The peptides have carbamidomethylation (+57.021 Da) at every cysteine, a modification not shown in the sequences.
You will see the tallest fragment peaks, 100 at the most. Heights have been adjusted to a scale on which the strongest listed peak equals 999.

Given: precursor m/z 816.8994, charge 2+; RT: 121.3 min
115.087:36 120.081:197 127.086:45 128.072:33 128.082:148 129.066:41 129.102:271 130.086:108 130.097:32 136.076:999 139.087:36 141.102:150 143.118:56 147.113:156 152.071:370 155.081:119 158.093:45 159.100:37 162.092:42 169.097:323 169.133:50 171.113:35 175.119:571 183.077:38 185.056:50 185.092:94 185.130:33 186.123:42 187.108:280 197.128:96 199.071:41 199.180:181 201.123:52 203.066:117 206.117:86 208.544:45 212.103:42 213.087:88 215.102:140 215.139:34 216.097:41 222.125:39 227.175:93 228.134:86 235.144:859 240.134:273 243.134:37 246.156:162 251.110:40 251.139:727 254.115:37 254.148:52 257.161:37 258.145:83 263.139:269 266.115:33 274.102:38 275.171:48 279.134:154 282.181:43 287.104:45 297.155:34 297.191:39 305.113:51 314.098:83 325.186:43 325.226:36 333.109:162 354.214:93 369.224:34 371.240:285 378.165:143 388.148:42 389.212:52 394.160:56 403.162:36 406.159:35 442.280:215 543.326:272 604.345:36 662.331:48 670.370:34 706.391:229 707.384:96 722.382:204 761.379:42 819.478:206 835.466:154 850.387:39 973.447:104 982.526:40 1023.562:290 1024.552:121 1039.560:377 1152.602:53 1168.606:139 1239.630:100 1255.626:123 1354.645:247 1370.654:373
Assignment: unknown
Precursor neutral mass: 1631.784 Da

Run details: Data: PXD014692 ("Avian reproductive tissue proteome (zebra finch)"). The sample is from Taeniopygia guttata. The study characterises the germline-restricted chromosome (GRC) of the zebra finch and tests whether GRC-linked gene paralogs are translated. Testes from seven males and ovaries from two females were analysed by gel-fractionated shotgun proteomics, searching for peptides specific to GRC-linked versus autosomal paralogs. Sample conditions: run type: fraction series; extract: RIPA buffer protein extract, SDS-PAGE in-gel tryptic digest. The sample was digested using trypsin. These are HCD spectra acquired on Q Exactive.